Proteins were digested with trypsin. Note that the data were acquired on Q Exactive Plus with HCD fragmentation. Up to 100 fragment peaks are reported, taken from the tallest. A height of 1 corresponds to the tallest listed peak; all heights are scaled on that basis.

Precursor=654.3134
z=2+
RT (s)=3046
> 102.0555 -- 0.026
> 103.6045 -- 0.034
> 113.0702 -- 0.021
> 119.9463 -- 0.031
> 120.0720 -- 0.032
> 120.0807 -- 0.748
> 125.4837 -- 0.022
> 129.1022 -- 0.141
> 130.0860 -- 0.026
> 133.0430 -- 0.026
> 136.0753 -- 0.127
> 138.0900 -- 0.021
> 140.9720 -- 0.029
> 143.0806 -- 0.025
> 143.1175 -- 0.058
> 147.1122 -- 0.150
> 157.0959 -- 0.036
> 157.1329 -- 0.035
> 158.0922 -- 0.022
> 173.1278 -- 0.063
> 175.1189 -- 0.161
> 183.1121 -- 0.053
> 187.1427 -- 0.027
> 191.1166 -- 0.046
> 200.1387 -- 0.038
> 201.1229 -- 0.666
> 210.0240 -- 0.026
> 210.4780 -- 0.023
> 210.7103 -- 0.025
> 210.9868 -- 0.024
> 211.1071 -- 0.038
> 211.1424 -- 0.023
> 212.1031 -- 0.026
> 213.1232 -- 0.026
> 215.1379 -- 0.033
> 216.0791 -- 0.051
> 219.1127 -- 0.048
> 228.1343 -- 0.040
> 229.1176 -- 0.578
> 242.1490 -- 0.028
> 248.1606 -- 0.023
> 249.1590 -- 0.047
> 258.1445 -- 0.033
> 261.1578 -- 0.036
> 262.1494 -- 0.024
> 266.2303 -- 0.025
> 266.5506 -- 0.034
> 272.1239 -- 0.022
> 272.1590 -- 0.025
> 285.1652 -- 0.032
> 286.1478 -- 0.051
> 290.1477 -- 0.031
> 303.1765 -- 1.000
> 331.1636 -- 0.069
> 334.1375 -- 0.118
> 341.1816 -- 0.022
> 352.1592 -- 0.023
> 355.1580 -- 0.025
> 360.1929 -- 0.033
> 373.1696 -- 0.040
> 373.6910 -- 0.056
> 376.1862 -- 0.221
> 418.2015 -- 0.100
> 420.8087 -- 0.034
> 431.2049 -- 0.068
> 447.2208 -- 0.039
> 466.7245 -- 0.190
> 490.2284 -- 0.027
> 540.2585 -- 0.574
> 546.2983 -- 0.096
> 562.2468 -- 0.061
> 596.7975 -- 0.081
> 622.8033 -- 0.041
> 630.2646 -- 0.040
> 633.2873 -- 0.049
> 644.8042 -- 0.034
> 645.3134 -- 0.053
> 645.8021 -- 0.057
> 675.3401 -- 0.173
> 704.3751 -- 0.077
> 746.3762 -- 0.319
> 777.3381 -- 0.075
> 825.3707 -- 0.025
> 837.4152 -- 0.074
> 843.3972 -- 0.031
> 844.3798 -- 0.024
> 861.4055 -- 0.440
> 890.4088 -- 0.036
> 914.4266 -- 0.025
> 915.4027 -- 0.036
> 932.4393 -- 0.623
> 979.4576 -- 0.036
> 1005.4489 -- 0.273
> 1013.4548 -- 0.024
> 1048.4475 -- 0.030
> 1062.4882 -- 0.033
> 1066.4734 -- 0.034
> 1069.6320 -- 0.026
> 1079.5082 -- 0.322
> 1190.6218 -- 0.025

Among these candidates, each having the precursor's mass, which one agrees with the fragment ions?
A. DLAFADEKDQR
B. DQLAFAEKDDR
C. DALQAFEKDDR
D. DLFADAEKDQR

D fits best. Ion types: b and y; matched: 15 for A, 3 for B, 3 for C and 20 for D.

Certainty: secure
Identified fragments:
303.18 → y2
120.08 → immonium F
201.12 → a2
932.44 → y8
229.12 → b2
540.26 → y9++
861.41 → y7
1079.51 → y9
746.38 → y6
1005.45 → b9
376.19 → b3
466.72 → y8++
675.34 → y5
175.12 → y1
334.14 → internal-FAD
418.20 → y3
546.30 → y4
596.80 → y10++
431.20 → y7++
562.25 → b5
645.80 → parent-NH3++
373.69 → y6++
645.31 → parent-H2O++
286.15 → y2-NH3
633.29 → b6
219.11 → internal-FA
191.12 → internal-FA-CO
373.17 → internal-EKD
447.22 → b4
211.11 → b2-H2O
261.16 → internal-LF
1062.49 → y9-NH3
258.14 → internal-EK
285.17 → y2-H2O
843.40 → y7-H2O
102.06 → immonium E
914.43 → y8-H2O
355.16 → internal-EKD-H2O
844.38 → y7-NH3
158.09 → y1-NH3